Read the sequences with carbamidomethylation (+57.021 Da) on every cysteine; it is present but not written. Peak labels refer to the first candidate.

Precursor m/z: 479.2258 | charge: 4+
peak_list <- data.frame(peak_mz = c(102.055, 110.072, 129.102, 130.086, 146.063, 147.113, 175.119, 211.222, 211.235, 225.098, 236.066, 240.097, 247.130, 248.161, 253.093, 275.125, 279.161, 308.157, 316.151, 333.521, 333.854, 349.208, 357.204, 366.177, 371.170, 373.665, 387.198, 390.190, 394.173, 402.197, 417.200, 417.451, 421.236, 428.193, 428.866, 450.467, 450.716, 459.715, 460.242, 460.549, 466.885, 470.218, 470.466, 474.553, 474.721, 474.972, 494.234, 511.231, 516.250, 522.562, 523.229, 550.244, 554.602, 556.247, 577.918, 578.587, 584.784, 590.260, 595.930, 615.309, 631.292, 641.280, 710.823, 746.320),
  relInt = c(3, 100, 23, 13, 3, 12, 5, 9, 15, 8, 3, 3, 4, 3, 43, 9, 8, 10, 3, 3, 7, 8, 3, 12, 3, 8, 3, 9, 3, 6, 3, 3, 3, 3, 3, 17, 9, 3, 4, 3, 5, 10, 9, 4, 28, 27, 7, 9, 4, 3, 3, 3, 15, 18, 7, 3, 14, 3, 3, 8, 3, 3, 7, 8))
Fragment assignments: y1 at 147.113 | y2 at 248.161 | y3 at 349.208 | y5 at 615.309 | y5 2+ at 308.157 | y7 2+ at 402.197 | y8 2+ at 459.715 | y9 2+ at 516.250 | y10 2+ at 584.784 | y10 3+ at 390.190 | y12 2+ at 710.823 | y14 3+ at 554.602 | y15 4+ at 450.467 | b2 at 253.093 | b3 at 366.177 | b4 at 494.234 | b5 at 631.292 | b5 2+ at 316.151 | b6 at 746.320 | b6 2+ at 373.665 | b9 2+ at 556.247 | b9 3+ at 371.170 | b13 3+ at 522.562 | y1-H2O at 129.102 | y1-NH3 at 130.086 | y4-H2O at 460.242 | b11-H2O 2+ at 641.280 | a2 at 225.098 | p-H2O 4+ at 474.721 | p-NH3 4+ at 474.972 | LDST internal at 417.200 | imm. E at 102.055 | imm. H at 110.072 | y15 4+ 13C at 450.716
Likeliest peptide: DHLQHDHLDSTHETTK
Probability: 99%
Monoisotopic mass: 1912.8664 Da; Explained intensity: 75%; From protein: Cyclic AMP-responsive element-binding protein 3-like protein 1 (CREB3L1, Q96BA8); Residues: 465-480; Species: Homo sapiens; Observed mass: 1912.874 Da

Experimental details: Sample source (organism): Homo sapiens. Recorded for this sample: strain: U2OS; material: cells; method: Q Exactive HF. Protein cleavage by trypsin. Fragmentation method: HCD.